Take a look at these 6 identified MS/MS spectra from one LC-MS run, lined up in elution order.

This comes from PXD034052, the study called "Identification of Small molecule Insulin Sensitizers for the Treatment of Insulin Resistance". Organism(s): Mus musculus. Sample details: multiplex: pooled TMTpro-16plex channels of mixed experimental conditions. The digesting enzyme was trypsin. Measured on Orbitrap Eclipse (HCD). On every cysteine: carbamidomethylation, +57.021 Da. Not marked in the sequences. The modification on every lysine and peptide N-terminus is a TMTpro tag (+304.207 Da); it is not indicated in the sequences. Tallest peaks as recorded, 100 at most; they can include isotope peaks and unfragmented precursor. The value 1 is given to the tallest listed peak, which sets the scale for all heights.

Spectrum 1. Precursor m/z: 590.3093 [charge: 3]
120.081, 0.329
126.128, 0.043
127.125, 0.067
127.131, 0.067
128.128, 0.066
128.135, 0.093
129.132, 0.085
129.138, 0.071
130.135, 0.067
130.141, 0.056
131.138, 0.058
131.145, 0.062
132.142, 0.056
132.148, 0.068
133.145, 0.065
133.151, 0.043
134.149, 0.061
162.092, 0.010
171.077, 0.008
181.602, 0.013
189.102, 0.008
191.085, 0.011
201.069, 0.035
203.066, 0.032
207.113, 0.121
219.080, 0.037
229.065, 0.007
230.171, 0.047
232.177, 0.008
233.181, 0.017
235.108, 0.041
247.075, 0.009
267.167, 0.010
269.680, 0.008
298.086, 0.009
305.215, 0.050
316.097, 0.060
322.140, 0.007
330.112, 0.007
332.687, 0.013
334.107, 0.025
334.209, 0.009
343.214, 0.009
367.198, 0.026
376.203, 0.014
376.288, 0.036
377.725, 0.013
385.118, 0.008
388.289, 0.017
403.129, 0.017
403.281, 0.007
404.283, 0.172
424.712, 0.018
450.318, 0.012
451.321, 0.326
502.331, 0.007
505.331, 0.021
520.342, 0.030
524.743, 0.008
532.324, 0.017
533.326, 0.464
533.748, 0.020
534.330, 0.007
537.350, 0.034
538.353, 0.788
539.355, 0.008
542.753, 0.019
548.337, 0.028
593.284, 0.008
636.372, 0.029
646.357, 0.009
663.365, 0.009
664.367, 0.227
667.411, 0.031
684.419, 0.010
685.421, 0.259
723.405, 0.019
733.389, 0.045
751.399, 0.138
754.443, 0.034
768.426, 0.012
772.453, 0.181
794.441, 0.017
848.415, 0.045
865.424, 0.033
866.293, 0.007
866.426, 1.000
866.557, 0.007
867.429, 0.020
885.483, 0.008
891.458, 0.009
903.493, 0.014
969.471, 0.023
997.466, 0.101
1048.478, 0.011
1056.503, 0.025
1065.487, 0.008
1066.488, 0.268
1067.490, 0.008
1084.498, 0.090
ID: VEMSDMSFSK 99%
Intensity explained: 92%
Protein's organism: Mus musculus
Measured neutral mass: 1767.906 Da
Order not fixed by the main ion series: none
Annotation: 120.08 Imm-F | 126.13 tag reporter | 127.13 tag reporter | 127.13 tag reporter | 128.13 tag reporter | 128.14 tag reporter | 129.13 tag reporter | 129.14 tag reporter | 130.14 tag reporter | 130.14 tag reporter | 131.14 tag reporter | 131.15 tag reporter | 132.14 tag reporter | 132.15 tag reporter | 133.15 tag reporter | 133.15 tag reporter | 134.15 tag reporter | 191.09 internal-MS-CO | 201.07 internal-MS-H2O | 203.07 internal-SD | 207.11 internal-SF-CO | 219.08 internal-MS | 235.11 internal-SF | 247.08 internal-DM | 269.68 y2^2 | 305.22 whole tag | 316.10 internal-MSD-H2O | 322.14 internal-SFS | 334.11 internal-MSD | 334.21 y3-H2O^2 | 343.21 y3^2 | 376.29 a1 | 377.73 y4-H2O^2 | 404.28 b1 | 451.32 y1 | 505.33 a2 | 520.34 y2-H2O | 533.33 b2 | 534.33 b2 iso1 | 538.35 y2 | 539.36 y2 iso1 | 636.37 a3 | 646.36 b3-H2O | 664.37 b3 | 667.41 y3-H2O | 685.42 y3 | 723.41 a4 | 733.39 b4-H2O | 751.40 b4 | 754.44 y4-H2O | 772.45 y4 | 848.42 b5-H2O | 866.43 b5 | 867.43 b5 iso1 | 885.48 y5-H2O | 903.49 y5 | 969.47 a6 | 997.47 b6 | 1056.50 a7 | 1066.49 b7-H2O | 1067.49 b7-H2O iso1 | 1084.50 b7

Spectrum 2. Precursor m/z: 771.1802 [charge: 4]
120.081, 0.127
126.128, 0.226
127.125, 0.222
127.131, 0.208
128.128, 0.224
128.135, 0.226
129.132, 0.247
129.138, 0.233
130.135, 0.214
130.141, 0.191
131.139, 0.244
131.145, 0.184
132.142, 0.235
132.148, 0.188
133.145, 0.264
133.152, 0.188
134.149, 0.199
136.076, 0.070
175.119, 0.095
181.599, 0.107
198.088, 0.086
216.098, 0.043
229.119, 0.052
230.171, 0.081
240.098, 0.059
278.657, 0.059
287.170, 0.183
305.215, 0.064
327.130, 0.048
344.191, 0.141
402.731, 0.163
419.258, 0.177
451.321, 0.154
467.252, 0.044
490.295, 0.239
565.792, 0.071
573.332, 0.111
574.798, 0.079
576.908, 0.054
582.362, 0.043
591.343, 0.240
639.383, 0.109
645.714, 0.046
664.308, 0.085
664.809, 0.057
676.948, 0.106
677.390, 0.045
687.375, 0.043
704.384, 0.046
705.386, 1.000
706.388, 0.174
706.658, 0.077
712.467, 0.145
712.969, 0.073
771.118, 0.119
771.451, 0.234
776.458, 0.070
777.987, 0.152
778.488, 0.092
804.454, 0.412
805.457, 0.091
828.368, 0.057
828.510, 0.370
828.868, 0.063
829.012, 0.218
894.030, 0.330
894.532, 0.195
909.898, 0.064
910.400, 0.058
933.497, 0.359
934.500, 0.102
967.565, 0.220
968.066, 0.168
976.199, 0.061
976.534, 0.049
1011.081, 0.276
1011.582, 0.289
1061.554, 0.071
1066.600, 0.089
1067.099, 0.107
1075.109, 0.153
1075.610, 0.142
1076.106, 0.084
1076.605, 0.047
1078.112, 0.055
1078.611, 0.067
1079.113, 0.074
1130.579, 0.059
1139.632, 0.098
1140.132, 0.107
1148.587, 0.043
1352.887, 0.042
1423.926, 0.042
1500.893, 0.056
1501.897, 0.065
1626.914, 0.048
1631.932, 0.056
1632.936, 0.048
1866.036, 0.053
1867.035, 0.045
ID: NATNVEQSFMTMAAEIKKR 99%
Intensity explained: 78%
Protein's organism: Mus musculus
Measured neutral mass: 3080.692 Da
Order not fixed by the main ion series: A14-E15, I16-K18
Annotation: 120.08 Imm-F | 126.13 tag reporter | 127.13 tag reporter | 127.13 tag reporter | 128.13 tag reporter | 128.14 tag reporter | 129.13 tag reporter | 129.14 tag reporter | 130.14 tag reporter | 130.14 tag reporter | 131.14 tag reporter | 131.15 tag reporter | 132.14 tag reporter | 132.15 tag reporter | 133.15 tag reporter | 133.15 tag reporter | 134.15 tag reporter | 175.12 y1 | 198.09 internal-TN-H2O | 216.10 internal-TN | 229.12 internal-VE | 305.22 whole tag | 419.26 b1 | 490.30 b2 | 573.33 b3-H2O | 576.91 y4^2 | 591.34 b3 | 676.95 y6^2 | 677.39 a4 | 687.38 b4-H2O | 705.39 b4 | 706.39 b4 iso1 | 712.47 y7^2 | 712.97 y7^2 iso1 | 776.46 a5 | 777.99 y8^2 | 778.49 y8^2 iso1 | 804.45 b5 | 805.46 b5 iso1 | 828.51 y9^2 | 829.01 y9^2 iso1 | 894.03 y10^2 | 894.53 y10^2 iso1 | 933.50 b6 | 934.50 b6 iso1 | 967.57 y11^2 | 968.07 y11^2 iso1 | 1011.08 y12^2 | 1011.58 y12^2 iso1 | 1061.55 b7 | 1066.60 y13-NH3^2 | 1067.10 y13-NH3^2 iso1 | 1075.11 y13^2 | 1075.61 y13^2 iso1 | 1076.11 y13^2 iso2 | 1076.61 y13^2 iso3 | 1130.58 b8-H2O | 1139.63 y14^2 | 1140.13 y14^2 iso1 | 1148.59 b8 | 1352.89 y6 | 1423.93 y7

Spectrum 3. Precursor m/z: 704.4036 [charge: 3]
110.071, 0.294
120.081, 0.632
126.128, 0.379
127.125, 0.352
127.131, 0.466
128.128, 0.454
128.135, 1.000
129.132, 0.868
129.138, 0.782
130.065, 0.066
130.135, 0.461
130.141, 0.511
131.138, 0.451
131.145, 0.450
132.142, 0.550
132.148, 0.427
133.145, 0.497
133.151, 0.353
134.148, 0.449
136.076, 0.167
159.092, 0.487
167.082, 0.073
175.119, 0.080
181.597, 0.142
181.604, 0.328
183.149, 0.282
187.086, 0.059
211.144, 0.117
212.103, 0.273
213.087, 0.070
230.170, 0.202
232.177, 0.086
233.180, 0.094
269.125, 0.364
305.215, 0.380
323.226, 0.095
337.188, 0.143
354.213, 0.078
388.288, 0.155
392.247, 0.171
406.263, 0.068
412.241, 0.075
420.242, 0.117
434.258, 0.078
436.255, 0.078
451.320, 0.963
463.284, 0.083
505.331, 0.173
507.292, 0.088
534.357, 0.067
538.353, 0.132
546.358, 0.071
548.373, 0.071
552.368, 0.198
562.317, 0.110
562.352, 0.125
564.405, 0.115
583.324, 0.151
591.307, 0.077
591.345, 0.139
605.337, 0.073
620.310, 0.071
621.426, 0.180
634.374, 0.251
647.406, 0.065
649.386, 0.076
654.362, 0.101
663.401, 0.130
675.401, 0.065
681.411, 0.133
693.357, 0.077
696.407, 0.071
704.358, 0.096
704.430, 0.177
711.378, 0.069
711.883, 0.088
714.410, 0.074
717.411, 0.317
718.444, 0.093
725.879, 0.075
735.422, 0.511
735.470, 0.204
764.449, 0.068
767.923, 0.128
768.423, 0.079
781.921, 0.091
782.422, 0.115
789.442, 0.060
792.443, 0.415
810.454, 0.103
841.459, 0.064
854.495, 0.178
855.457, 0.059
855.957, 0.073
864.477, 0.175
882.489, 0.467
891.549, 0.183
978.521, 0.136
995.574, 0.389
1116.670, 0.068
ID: TGVTEWLEPLETK 99%
Intensity explained: 54%
Protein's organism: Mus musculus
Measured neutral mass: 2110.189 Da
Order not fixed by the main ion series: L7-E8, P9-L10
Annotation: 126.13 tag reporter | 127.13 tag reporter | 127.13 tag reporter | 128.13 tag reporter | 128.14 tag reporter | 129.13 tag reporter | 129.14 tag reporter | 130.14 tag reporter | 130.14 tag reporter | 131.14 tag reporter | 131.15 tag reporter | 132.14 tag reporter | 132.15 tag reporter | 133.15 tag reporter | 133.15 tag reporter | 134.15 tag reporter | 159.09 Imm-W | 305.22 whole tag | 406.26 b1 | 451.32 y1 | 463.28 b2 | 534.36 a3 | 552.37 y2 | 562.35 b3 | 663.40 b4 | 681.41 y3 | 764.45 a5 | 792.44 b5 | 891.55 y5 | 978.52 b6

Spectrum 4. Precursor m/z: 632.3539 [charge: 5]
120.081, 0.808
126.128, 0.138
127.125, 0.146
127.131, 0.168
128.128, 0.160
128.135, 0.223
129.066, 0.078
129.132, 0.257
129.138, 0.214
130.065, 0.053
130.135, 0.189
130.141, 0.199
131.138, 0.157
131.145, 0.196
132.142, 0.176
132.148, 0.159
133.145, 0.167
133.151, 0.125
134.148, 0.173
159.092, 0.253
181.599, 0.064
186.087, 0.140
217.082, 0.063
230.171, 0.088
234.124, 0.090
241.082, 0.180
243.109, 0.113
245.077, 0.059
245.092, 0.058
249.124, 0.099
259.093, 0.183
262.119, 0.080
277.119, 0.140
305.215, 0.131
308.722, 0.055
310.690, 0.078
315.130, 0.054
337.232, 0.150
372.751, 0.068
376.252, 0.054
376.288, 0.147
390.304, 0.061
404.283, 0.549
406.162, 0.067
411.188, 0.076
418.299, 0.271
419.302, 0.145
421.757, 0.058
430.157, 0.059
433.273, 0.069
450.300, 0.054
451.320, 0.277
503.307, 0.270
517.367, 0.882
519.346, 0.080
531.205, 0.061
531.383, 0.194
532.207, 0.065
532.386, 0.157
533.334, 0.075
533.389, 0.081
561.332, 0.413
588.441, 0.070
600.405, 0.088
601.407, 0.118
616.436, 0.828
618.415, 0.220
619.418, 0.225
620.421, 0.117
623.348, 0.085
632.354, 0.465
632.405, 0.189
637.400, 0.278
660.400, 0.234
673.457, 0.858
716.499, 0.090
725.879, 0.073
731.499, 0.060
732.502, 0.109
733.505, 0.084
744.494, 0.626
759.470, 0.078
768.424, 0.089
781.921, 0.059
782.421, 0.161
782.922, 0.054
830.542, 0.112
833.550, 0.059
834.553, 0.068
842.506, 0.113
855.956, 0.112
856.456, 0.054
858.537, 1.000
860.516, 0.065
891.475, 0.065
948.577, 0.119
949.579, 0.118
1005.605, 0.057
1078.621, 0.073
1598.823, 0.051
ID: AGQVVTIWASGAGATHSPPTDLVWK 90%
Intensity explained: 32%
Protein's organism: Mus musculus
Measured neutral mass: 3156.733 Da
Order not fixed by the main ion series: I7-V23
Annotation: 126.13 tag reporter | 127.13 tag reporter | 127.13 tag reporter | 128.13 tag reporter | 128.14 tag reporter | 129.13 tag reporter | 129.14 tag reporter | 130.14 tag reporter | 130.14 tag reporter | 131.14 tag reporter | 131.15 tag reporter | 132.14 tag reporter | 132.15 tag reporter | 133.15 tag reporter | 133.15 tag reporter | 134.15 tag reporter | 159.09 Imm-W | 305.22 whole tag | 310.69 y2-NH3^2 | 376.25 b1 | 433.27 b2 | 451.32 y1 | 533.33 a3 | 561.33 b3 | 632.35 p^5 | 632.41 a4 | 637.40 y2 | 660.40 b4 | 759.47 b5 | 842.51 b6-H2O | 860.52 b6

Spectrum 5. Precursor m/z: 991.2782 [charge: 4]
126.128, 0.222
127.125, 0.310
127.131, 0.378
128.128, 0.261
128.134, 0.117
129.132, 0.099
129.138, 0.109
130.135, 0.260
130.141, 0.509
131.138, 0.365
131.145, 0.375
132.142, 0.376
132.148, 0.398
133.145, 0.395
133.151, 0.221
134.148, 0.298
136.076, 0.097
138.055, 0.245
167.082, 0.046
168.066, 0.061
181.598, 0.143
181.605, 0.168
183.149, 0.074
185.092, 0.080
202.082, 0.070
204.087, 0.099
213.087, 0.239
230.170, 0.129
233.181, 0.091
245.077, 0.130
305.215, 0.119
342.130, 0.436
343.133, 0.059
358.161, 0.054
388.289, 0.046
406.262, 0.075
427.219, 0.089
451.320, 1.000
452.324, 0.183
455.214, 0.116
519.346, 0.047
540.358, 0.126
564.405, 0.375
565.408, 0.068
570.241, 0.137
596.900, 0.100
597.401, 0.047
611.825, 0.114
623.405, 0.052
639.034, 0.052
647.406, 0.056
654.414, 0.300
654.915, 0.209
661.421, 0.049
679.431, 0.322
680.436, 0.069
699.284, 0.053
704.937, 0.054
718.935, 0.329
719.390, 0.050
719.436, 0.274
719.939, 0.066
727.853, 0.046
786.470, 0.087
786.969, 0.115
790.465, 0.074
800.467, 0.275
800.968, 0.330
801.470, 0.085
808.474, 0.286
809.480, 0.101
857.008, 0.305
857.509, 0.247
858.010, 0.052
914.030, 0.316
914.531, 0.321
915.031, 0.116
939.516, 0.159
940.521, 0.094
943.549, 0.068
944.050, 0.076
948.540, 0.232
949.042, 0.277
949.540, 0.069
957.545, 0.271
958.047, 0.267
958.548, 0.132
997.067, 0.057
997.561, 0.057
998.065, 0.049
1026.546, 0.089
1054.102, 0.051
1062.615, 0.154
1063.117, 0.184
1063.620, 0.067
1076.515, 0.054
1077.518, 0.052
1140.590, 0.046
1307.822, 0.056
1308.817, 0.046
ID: TLQKLDEYLNSPLPDEIDENSMEDIK 99%
Intensity explained: 88%
Protein's organism: Mus musculus
Measured neutral mass: 3961.084 Da
Order not fixed by the main ion series: P12-L13, P14-E19
Annotation: 126.13 tag reporter | 127.13 tag reporter | 127.13 tag reporter | 128.13 tag reporter | 128.13 tag reporter | 129.13 tag reporter | 129.14 tag reporter | 130.14 tag reporter | 130.14 tag reporter | 131.14 tag reporter | 131.15 tag reporter | 132.14 tag reporter | 132.15 tag reporter | 133.15 tag reporter | 133.15 tag reporter | 134.15 tag reporter | 136.08 Imm-Y | 167.08 internal-SP-H2O | 185.09 internal-SP | 202.08 internal-NS | 213.09 internal-PD | 245.08 internal-DE | 305.22 whole tag | 342.13 internal-PDE | 343.13 internal-PDE iso1 | 358.16 internal-LDE | 406.26 b1 | 451.32 y1 | 452.32 y1 iso1 | 455.21 internal-LPDE | 519.35 b2 | 540.36 b4^2 | 564.41 y2 | 565.41 y2 iso1 | 570.24 internal-PDEID | 596.90 b5^2 | 597.40 b5^2 iso1 | 647.41 b3 | 654.41 b6^2 | 654.92 b6^2 iso1 | 661.42 y3-H2O | 679.43 y3 | 680.44 y3 iso1 | 699.28 internal-PDEIDE | 718.94 b7^2 | 719.44 b7^2 iso1 | 719.94 b7^2 iso2 | 790.47 y4-H2O | 800.47 b8^2 | 800.97 b8^2 iso1 | 801.47 b8^2 iso2 | 808.47 y4 | 809.48 y4 iso1 | 857.01 b9^2 | 857.51 b9^2 iso1 | 858.01 b9^2 iso2 | 914.03 b10^2 | 914.53 b10^2 iso1 | 915.03 b10^2 iso2 | 939.52 y5 | 940.52 y5 iso1 | 948.54 b11-H2O^2 | 949.04 b11-H2O^2 iso1 | 949.54 b11-H2O^2 iso2 | 957.55 b11^2 | 958.05 b11^2 iso1 | 958.55 b11^2 iso2 | 997.07 b12-H2O^2 | 997.56 b12-H2O^2 iso1 | 998.07 b12-H2O^2 iso2 | 1026.55 y6 | 1054.10 b13-NH3^2 | 1062.62 b13^2 | 1063.12 b13^2 iso1 | 1063.62 b13^2 iso2 | 1140.59 y7 | 1307.82 b6 | 1308.82 b6 iso1

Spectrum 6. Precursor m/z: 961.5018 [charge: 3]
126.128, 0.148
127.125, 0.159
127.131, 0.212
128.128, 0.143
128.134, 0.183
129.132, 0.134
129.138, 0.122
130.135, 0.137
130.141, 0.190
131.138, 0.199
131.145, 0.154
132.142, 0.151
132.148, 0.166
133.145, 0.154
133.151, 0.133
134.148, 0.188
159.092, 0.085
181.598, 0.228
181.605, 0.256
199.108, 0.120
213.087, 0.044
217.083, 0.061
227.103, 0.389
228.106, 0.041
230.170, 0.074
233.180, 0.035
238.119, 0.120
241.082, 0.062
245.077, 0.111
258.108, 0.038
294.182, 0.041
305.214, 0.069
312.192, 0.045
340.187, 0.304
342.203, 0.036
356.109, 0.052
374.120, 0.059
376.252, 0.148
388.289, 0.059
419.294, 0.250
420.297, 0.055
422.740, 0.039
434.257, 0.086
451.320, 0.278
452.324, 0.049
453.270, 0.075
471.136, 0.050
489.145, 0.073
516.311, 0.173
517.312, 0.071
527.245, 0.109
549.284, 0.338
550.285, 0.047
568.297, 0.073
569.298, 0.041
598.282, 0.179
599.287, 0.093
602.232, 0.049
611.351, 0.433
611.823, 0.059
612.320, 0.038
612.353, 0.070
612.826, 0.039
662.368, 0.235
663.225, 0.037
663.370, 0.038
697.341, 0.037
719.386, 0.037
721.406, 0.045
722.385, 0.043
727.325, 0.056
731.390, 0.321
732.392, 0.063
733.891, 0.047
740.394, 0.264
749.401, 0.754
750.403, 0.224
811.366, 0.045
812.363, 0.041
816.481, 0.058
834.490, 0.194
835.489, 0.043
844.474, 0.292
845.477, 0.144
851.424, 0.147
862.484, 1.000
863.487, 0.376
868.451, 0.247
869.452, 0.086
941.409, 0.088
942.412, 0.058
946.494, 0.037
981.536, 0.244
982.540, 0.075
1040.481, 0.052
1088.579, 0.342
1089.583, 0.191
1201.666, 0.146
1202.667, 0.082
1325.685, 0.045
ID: EDLSLPELLDEEDVLQECK 99%
Intensity explained: 79%
Protein's organism: Mus musculus
Measured neutral mass: 2881.484 Da
Order not fixed by the main ion series: P6-E7, L9-V14
Annotation: 126.13 tag reporter | 127.13 tag reporter | 127.13 tag reporter | 128.13 tag reporter | 128.13 tag reporter | 129.13 tag reporter | 129.14 tag reporter | 130.14 tag reporter | 130.14 tag reporter | 131.14 tag reporter | 131.15 tag reporter | 132.14 tag reporter | 132.15 tag reporter | 133.15 tag reporter | 133.15 tag reporter | 134.15 tag reporter | 199.11 internal-PE-CO | 217.08 internal-DE-CO | 227.10 internal-PE | 228.11 internal-PE iso1 | 245.08 internal-DE | 258.11 internal-QE | 305.21 whole tag | 340.19 internal-LPE | 342.20 internal-LLD | 356.11 internal-DEE-H2O | 374.12 internal-DEE | 434.26 b1 | 451.32 y1 | 452.32 y1 iso1 | 453.27 internal-LPEL | 489.15 internal-DEED | 549.28 b2 | 550.29 b2 iso1 | 568.30 internal-PELLD | 569.30 internal-PELLD iso1 | 611.35 y2 | 612.35 y2 iso1 | 662.37 b3 | 663.37 b3 iso1 | 697.34 internal-PELLDE | 721.41 a4 | 722.39 y3-H2O | 731.39 b4-H2O | 732.39 b4-H2O iso1 | 740.39 y3 | 749.40 b4 | 750.40 b4 iso1 | 834.49 a5 | 835.49 a5 iso1 | 844.47 b5-H2O | 845.48 b5-H2O iso1 | 851.42 y4-NH3 | 862.48 b5 | 863.49 b5 iso1 | 868.45 y4 | 869.45 y4 iso1 | 981.54 y5 | 982.54 y5 iso1 | 1088.58 b7 | 1089.58 b7 iso1 | 1201.67 b8 | 1202.67 b8 iso1